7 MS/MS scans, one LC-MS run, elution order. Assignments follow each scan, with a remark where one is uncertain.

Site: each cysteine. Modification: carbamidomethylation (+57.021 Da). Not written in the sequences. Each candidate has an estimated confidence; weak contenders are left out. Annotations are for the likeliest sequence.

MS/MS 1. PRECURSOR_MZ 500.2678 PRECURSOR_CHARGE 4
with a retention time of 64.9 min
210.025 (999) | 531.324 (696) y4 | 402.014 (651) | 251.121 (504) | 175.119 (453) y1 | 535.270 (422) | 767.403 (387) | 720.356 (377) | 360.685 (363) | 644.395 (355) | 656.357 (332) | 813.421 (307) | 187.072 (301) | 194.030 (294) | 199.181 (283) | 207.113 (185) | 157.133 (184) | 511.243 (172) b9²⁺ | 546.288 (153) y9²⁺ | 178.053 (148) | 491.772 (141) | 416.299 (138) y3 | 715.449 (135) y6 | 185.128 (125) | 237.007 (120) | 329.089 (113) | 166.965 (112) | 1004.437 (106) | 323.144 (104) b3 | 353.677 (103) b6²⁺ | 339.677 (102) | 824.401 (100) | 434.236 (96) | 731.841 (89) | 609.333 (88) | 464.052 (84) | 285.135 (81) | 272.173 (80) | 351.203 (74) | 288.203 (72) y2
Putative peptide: NAHVFHVTDFNAIDKIR as its M+1 isotope
Assignment confidence: 99%
Precursor neutral mass: 1997.042 Da (M+1 peak)

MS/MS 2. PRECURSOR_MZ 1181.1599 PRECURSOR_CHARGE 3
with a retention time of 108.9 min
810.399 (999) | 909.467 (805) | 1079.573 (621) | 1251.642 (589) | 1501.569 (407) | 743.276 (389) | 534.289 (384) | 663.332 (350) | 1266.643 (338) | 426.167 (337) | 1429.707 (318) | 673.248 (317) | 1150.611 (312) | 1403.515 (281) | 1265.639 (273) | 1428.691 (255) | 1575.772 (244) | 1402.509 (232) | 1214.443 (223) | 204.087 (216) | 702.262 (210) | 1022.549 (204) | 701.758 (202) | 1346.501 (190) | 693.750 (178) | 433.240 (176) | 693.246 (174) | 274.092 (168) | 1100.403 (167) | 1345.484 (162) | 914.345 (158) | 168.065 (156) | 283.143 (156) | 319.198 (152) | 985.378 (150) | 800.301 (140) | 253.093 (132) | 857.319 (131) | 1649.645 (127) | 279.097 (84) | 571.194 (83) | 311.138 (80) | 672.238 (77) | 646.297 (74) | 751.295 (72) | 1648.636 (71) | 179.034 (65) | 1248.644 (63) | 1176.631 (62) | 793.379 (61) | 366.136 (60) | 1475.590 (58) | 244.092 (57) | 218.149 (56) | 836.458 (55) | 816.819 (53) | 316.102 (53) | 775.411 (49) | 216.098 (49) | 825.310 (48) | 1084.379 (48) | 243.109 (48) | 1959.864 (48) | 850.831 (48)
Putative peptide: no confident match
Precursor neutral mass: 3540.458 Da

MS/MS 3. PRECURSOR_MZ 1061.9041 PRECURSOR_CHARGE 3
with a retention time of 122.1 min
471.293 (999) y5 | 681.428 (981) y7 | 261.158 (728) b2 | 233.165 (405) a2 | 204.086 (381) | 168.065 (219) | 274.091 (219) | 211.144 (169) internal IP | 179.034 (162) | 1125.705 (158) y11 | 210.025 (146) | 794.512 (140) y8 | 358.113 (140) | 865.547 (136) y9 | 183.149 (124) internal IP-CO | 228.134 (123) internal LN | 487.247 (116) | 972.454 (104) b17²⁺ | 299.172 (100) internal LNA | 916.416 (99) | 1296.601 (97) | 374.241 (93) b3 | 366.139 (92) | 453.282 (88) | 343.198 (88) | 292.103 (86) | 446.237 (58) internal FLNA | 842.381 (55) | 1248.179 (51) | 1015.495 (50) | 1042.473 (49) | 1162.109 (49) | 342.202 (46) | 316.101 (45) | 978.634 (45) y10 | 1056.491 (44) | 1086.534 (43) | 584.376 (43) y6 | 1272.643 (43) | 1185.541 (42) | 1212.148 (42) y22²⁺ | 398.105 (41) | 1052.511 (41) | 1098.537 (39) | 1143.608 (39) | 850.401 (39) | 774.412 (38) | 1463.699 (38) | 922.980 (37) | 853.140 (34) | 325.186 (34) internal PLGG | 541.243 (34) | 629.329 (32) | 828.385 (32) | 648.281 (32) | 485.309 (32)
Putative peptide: LFLNAEATAAYHFNNEHIFIAIPLPLGGK as its M+2 isotope
Assignment confidence: 90%
Precursor neutral mass: 3182.690 Da (M+2 peak)

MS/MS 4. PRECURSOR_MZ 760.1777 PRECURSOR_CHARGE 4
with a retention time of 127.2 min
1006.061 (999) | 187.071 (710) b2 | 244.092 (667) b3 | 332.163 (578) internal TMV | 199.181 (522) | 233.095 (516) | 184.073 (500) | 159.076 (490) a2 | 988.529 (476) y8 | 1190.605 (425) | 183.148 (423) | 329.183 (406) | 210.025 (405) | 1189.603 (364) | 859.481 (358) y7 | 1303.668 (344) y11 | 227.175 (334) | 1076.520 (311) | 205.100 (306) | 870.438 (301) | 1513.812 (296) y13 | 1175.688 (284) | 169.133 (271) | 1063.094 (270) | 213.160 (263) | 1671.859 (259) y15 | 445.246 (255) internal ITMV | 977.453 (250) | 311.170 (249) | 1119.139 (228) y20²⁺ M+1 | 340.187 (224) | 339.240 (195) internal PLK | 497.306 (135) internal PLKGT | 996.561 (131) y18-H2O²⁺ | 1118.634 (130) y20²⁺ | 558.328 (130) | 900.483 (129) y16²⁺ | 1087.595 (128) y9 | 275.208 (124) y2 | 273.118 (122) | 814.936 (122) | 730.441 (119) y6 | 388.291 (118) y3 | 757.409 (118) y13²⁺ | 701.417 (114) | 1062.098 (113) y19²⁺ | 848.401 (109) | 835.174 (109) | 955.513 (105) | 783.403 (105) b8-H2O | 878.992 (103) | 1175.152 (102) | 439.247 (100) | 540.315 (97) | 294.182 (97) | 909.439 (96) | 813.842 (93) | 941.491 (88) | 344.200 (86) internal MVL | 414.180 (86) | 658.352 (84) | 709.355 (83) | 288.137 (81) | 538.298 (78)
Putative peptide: GEGITMVLILPLKGTPLSEVEENLDLKK as its M+1 isotope
Assignment confidence: 99%
Precursor neutral mass: 3036.682 Da (M+1 peak)

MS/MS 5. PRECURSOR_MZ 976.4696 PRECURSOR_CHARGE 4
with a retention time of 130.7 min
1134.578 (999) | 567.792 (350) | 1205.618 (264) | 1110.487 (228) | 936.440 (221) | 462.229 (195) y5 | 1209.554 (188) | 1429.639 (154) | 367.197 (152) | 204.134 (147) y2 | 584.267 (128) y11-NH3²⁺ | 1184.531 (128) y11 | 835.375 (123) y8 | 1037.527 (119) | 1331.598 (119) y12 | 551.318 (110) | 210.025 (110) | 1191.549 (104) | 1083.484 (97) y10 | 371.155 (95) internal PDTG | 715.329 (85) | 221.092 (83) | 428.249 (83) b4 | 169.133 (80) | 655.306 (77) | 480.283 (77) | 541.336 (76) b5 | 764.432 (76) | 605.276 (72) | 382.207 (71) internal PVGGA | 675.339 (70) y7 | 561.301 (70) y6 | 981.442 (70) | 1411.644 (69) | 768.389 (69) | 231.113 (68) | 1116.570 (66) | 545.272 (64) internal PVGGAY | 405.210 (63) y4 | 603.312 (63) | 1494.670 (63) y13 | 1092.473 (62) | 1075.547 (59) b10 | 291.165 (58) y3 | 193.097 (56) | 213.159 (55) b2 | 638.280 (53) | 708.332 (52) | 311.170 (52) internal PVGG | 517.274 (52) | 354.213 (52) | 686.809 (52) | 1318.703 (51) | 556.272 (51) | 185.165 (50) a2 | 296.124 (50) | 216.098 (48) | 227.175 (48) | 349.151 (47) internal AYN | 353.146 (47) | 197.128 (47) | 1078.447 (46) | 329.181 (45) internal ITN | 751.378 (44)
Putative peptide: VITNIGEAYNPDTGVFTAPVGGAYYFTFTCNVGNSGK as its M+1 isotope
Assignment confidence: 90%
Precursor neutral mass: 3901.849 Da (M+1 peak)

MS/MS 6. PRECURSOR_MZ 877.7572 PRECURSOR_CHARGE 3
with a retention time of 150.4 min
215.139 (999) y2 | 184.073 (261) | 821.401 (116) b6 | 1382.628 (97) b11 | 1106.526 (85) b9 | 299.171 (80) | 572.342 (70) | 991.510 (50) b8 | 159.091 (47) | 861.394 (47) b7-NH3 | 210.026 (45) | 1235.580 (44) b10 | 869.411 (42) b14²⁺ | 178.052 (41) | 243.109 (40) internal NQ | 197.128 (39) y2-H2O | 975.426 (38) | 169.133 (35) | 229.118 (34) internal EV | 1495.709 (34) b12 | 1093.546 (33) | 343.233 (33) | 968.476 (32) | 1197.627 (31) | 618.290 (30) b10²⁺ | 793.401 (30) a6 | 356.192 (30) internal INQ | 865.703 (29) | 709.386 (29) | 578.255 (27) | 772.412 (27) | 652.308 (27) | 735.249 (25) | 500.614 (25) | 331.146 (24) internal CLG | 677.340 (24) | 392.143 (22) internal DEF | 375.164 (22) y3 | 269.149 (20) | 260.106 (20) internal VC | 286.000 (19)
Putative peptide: YREVCLGIDEFINQITTFGCPV
Assignment confidence: 90%
Precursor neutral mass: 2630.250 Da

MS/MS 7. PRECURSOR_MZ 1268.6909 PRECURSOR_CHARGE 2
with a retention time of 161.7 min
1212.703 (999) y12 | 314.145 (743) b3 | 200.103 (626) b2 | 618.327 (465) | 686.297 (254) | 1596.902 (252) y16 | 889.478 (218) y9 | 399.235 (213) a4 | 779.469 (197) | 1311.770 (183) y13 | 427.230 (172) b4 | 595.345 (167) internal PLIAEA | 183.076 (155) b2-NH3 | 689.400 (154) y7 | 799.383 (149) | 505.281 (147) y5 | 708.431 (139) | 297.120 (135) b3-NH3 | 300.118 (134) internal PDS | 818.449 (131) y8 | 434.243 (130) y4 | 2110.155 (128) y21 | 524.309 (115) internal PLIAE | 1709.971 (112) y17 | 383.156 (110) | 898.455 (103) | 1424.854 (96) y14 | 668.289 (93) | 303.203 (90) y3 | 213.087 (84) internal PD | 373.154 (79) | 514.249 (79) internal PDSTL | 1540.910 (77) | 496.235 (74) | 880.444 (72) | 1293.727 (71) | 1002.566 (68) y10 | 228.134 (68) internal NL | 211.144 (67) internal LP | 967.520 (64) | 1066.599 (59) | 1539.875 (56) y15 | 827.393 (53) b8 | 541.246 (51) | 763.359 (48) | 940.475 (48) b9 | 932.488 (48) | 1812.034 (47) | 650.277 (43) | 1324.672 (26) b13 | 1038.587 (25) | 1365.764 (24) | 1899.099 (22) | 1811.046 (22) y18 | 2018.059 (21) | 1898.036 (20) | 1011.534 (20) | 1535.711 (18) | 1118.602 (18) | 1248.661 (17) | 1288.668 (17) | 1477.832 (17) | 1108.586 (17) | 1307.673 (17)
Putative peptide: AQNLPDSTLGDLVPLIAEALAMGVK
Assignment confidence: 99%
Precursor neutral mass: 2535.367 Da

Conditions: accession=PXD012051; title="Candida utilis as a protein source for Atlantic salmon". Species of origin: Salmo salar. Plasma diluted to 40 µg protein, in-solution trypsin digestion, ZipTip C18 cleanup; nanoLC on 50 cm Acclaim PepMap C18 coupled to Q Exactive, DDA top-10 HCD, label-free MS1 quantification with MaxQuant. Sample details: material: blood plasma. Protein digestion was performed with trypsin. The peptides were measured on Q Exactive.